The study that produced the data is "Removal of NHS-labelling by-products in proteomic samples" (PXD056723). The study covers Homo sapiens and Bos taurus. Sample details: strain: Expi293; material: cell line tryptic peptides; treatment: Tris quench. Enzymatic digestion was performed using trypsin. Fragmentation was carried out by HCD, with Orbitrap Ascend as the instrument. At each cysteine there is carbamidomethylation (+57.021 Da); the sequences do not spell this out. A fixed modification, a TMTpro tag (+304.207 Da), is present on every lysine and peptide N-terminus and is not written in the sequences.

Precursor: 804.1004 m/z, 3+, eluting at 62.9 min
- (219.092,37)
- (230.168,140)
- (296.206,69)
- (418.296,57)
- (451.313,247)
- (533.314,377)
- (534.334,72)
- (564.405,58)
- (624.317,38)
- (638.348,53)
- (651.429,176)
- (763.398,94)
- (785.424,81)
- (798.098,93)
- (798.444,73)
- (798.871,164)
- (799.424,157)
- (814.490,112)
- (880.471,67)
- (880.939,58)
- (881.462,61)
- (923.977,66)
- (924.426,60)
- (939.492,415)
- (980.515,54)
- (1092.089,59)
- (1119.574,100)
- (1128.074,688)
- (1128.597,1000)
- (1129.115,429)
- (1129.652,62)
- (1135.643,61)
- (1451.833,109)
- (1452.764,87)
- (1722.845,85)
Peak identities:
ion	m/z
y1 +K	451.313
y2 +L	564.405
y3 +S	651.429
y4 +Y	814.490
y7 +SYA	1135.643
y13²⁺	939.492
b1 +I	418.296
b8²⁺	638.348
b10²⁺ +SY	763.398
b13²⁺ +AYS	923.977
b14²⁺ +L	980.515
y8-NH3²⁺	624.317
y12-NH3²⁺	880.471
precursor-H2O³⁺	798.098
precursor-NH3³⁺	798.444
Leading candidate: IDTRNELESYAYSLK - 0.99
Formula: C95[13C]14H174N22[15N]4O34
Theoretical neutral mass: 2409.3037 Da
Precursor mass error: -10.1 ppm